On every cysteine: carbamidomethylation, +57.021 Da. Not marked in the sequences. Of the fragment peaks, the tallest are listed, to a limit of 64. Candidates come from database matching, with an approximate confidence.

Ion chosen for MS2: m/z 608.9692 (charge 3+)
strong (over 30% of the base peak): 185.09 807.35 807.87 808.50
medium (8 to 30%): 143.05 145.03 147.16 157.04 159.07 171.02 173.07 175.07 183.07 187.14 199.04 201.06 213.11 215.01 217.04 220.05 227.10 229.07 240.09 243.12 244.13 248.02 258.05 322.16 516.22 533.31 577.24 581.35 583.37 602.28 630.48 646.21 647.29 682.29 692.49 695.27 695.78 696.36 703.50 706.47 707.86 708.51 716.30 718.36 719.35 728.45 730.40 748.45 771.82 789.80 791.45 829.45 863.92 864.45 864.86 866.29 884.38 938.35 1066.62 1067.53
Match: CSTSPLLEACEFLR[Methyl]K (doubtful); else CSTSPLLEACE[Methyl]FLRK (doubtful)
Too few site-determining ions to place the modification firmly.
Labelled peaks under the best match:
- 147.16: y1+
- 220.05: a2+
- 248.02: b2+
- 533.31: b5+
- 577.24: y4+
- 646.21: b6+
- 695.27: y11++
- 706.47: y5+
- 789.80: y13++
- 866.29: y6+
- 1066.62: y8+

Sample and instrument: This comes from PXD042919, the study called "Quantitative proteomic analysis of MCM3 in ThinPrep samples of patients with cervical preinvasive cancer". Species: Homo sapiens. Sample details: material: cervical cytology cells (ThinPrep liquid-based sample); method: Orbitrap Fusion, DDA. Enzyme used for proteolysis: trypsin. The fragment scans are low resolution (about ±0.5 m/z).